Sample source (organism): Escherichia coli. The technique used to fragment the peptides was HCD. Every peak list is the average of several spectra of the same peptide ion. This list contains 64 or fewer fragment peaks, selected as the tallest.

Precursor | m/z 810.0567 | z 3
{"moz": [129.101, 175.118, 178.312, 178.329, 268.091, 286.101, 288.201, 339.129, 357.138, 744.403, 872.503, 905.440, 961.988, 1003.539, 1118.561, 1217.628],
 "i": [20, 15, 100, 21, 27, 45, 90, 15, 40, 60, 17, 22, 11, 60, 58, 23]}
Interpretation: N[+0.9840]STAMLTTFNEVN[+0.9840]MKPIMDLR
Assignment confidence: 0.90
Modified residues: deamidation on N1 and deamidation on N13; Formula: C103H170N26O35S3; Backbone bonds with an ion: 9 of 20; Taxon: Escherichia coli; Order not fixed by the main ion series: N1-M5, T7-E11, P16-D19
What each peak is: 175.118 = y1, 286.101 = b3-H2O, 288.201 = y2, 357.138 = b4-H2O, 744.403 = y6, 872.503 = y7, 905.440 = y15(2+), 961.988 = y16(2+), 1003.539 = y8, 1118.561 = y9, 1217.628 = y10